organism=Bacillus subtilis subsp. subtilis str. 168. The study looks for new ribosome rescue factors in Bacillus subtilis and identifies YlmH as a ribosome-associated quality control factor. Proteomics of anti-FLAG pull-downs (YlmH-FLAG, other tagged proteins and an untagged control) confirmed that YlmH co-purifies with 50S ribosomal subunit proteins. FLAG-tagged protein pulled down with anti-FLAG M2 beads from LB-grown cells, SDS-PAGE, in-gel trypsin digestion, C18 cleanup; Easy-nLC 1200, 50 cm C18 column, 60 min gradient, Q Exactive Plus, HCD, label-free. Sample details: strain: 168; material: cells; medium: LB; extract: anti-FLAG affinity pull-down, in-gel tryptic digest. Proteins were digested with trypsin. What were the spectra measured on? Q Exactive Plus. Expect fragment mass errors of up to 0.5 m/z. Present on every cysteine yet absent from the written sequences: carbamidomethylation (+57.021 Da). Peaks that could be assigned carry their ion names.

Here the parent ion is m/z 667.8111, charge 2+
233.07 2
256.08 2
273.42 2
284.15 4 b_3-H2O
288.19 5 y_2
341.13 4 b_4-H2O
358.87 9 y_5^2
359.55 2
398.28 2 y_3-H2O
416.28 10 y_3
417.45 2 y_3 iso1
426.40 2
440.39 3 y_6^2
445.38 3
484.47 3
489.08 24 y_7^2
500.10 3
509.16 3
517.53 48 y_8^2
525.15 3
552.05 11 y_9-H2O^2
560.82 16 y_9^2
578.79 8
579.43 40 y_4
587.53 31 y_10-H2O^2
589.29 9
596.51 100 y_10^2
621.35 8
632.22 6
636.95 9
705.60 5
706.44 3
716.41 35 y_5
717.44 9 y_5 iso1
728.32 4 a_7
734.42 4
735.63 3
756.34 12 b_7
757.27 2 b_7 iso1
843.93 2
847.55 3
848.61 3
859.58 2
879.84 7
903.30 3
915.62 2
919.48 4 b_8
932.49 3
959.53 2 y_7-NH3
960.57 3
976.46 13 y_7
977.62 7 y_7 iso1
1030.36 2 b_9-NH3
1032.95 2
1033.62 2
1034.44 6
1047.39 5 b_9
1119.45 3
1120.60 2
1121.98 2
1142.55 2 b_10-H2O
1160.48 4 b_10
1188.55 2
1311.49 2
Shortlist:
  (fo)-DASGPYHYQLR (fairly high)
Mods: formylation on the N-terminus
Precursor error: +1.9 ppm
Matched intensity: 77%
Backbone bonds with an ion: 10 of 10
Protein: Putative aminopeptidase YhfE (yhfE, O07603)
Location: 261-271
Protein's organism: Bacillus subtilis
Precursor neutral mass: 1333.608 Da
Residues the ladder does not order: none